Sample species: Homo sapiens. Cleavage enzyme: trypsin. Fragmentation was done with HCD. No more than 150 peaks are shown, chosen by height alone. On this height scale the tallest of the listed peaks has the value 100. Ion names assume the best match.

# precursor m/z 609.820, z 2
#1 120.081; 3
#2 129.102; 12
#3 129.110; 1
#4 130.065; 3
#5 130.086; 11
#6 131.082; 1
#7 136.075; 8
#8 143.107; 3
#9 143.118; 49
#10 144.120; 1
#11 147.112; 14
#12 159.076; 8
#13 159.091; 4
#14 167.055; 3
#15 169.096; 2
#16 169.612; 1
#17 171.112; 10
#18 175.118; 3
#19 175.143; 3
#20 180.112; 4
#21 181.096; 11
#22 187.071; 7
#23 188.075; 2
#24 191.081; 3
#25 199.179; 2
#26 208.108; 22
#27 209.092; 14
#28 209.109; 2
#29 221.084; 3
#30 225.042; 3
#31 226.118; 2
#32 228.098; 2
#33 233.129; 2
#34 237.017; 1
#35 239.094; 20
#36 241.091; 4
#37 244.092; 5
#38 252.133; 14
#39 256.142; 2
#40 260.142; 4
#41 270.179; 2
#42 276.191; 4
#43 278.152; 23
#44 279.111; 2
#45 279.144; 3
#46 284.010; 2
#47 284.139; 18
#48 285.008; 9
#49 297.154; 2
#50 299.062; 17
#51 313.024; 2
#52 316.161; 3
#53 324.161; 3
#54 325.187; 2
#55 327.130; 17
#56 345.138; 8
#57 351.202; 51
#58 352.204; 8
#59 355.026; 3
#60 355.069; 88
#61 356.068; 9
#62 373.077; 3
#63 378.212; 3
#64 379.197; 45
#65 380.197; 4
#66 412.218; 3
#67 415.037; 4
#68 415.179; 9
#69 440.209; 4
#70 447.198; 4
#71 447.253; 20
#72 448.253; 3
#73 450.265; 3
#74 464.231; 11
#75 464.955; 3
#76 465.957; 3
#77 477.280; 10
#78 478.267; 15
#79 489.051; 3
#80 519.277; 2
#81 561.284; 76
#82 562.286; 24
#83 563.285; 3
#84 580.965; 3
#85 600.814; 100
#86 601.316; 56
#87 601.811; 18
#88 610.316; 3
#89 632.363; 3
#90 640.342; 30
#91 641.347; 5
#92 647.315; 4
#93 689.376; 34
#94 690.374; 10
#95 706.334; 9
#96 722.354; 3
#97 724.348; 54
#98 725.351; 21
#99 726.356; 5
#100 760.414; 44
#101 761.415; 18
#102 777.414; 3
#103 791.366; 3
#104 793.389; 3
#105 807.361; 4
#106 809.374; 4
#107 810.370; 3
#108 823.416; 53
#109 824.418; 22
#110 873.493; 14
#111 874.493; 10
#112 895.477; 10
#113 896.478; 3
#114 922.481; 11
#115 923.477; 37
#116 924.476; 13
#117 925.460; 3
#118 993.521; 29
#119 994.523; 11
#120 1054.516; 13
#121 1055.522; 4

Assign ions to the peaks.
147.112,y(1)
278.152,y(2)
464.231,y(3)
561.284,y(4)
724.348,y(5)
823.416,y(6)
922.481,y(7)
993.521,y(8)
226.118,b(2)
297.154,b(3)
129.102,y(1)-H2O
130.086,y(1)-NH3
260.142,y(2)-H2O
208.108,b(2)-H2O
209.092,b(2)-NH3
279.144,b(3)-H2O
378.212,b(4)-H2O
379.197,b(4)-NH3
477.280,b(5)-H2O
478.267,b(5)-NH3
640.342,b(6)-H2O
923.477,b(8)-H2O
1054.516,b(9)-H2O
600.814,p-H2O++
143.118,AV-CO internal
169.096,PA internal
171.112,AV internal
256.142,PW-CO internal
270.179,AVV internal
284.139,PW internal
415.179,PWM internal
136.075,imm Y
159.091,imm W
144.120,AV-CO internal isotope
209.109,b(2)-H2O isotope
380.197,b(4)-NH3 isotope
562.286,y(4) isotope
563.285,y(4) 2nd isotope
601.316,p-H2O++ isotope
641.347,b(6)-H2O isotope
725.351,y(5) isotope
726.356,y(5) 2nd isotope
824.418,y(6) isotope
924.476,b(8)-H2O isotope
994.523,y(8) isotope
1055.522,b(9)-H2O isotope

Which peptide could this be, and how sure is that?
QPAVVYPWMK (0.99)